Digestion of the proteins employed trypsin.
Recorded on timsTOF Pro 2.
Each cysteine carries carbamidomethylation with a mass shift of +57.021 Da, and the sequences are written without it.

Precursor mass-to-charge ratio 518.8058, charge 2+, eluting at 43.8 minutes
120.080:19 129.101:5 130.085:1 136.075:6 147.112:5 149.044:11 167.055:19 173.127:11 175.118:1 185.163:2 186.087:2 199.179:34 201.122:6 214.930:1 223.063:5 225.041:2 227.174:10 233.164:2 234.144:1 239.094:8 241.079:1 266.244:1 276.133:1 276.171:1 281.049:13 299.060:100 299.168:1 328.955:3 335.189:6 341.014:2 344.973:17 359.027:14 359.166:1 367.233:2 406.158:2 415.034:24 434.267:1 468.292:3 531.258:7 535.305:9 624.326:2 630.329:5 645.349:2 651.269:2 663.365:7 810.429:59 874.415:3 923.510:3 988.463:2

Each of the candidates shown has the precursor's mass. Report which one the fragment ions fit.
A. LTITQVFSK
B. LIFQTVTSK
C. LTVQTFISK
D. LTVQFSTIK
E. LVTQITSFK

Option B. For the b and y ions, the match counts are 3 for A, 9 for B, 3 for C, 2 for D and 2 for E.

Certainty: 0.99
Identified fragments: 147.112 -> y1, 234.144 -> y2, 335.189 -> y3, 434.267 -> y4, 535.305 -> y5, 663.365 -> y6, 810.429 -> y7, 923.510 -> y8, 227.174 -> b2, 129.101 -> y1-H2O, 130.085 -> y1-NH3, 645.349 -> y6-H2O, 199.179 -> a2, 120.080 -> imm. F